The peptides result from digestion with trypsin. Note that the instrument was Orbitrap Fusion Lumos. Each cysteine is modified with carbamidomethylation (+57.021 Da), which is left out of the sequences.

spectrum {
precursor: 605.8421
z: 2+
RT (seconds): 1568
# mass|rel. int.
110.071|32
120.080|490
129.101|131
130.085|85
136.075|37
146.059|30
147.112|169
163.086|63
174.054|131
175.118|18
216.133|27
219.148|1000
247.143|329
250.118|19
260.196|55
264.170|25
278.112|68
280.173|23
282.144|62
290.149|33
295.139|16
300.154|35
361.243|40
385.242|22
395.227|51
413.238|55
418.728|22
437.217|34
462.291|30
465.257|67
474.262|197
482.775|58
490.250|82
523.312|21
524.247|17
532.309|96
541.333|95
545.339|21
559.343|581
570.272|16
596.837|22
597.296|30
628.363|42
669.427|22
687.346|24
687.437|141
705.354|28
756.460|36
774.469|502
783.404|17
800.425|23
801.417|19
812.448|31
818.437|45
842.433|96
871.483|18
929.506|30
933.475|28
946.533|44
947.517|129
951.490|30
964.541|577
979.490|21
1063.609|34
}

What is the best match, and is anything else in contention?
FVW[Trp->Kynurenin]SKPTTIK, highly likely

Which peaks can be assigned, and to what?
120.080  immonium F
129.101  y1-H2O
130.085  y1-NH3
147.112  y1
216.133  SK internal
219.148  a2
247.143  b2
250.118  W[Trp->Kynurenin]S-CO internal
260.196  y2
278.112  W[Trp->Kynurenin]S internal
280.173  y5^2
282.144  PTT-H2O internal
290.149  VW[Trp->Kynurenin] internal
300.154  PTT internal
361.243  y3
413.238  PTTI internal
437.217  b3
462.291  y4
474.262  y8-NH3^2
482.775  y8^2
524.247  b4
532.309  y9^2
541.333  y5-H2O
559.343  y5
596.837  precursor-H2O^2
669.427  y6-H2O
687.437  y6
756.460  y7-H2O
774.469  y7
933.475  b8-H2O
946.533  y8-H2O
947.517  y8-NH3
951.490  b8
964.541  y8
1063.609  y9

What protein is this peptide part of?
Multifunctional fusion protein (secDF, A5FHP4), residues 343 to 352.